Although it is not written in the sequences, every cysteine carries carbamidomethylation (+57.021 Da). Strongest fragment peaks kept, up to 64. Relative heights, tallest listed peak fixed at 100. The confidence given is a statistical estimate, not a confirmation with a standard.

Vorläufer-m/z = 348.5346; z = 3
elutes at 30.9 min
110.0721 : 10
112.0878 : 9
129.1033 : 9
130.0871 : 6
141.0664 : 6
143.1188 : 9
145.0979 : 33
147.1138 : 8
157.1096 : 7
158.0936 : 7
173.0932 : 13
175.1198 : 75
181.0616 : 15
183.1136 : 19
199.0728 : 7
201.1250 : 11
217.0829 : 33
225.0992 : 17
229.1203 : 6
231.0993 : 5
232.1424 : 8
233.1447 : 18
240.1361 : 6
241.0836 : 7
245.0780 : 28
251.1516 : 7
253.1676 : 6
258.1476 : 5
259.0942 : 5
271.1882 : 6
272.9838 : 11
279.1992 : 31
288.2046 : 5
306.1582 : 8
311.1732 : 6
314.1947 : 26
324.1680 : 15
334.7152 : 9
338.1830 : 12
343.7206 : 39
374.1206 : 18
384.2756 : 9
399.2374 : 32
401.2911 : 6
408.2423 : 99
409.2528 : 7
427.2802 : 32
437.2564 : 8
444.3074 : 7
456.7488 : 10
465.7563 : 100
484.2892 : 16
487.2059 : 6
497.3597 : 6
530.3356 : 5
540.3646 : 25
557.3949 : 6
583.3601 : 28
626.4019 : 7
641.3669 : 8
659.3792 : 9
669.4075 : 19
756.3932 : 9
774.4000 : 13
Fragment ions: 175.1198 is y1, 444.3074 is y3, 557.3949 is y4, 279.1992 is y4²⁺, 343.7206 is y5²⁺, 408.2423 is y6²⁺, 465.7563 is y7²⁺, 229.1203 is b2, 487.2059 is b4, 157.1096 is y1-H2O, 158.0936 is y1-NH3, 314.1947 is y2-NH3, 427.2802 is y3-NH3, 540.3646 is y4-NH3, 669.4075 is y5-NH3, 334.7152 is y5-H2O²⁺, 399.2374 is y6-H2O²⁺, 456.7488 is y7-H2O²⁺, 201.1250 is a2, 217.0829 is int DE-CO, 231.0993 is int EE-CO, 241.0836 is int EE-H2O, 245.0780 is int DE, 259.0942 is int EE, 374.1206 is int DEE, 112.0878 is Imm-R-NH3
Peptide call: LDEELIRR (99%)
Modifications: none | Chemical formula: C44H78N14O15 | Calculated mass: 1042.5771 Da | Organism: Homo sapiens | Measured neutral mass: 1042.582 Da | Residues the ladder does not order: I6-R7

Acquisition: Sampled organism(s): Homo sapiens. Digest: trypsin. Spectra were acquired by HCD fragmentation.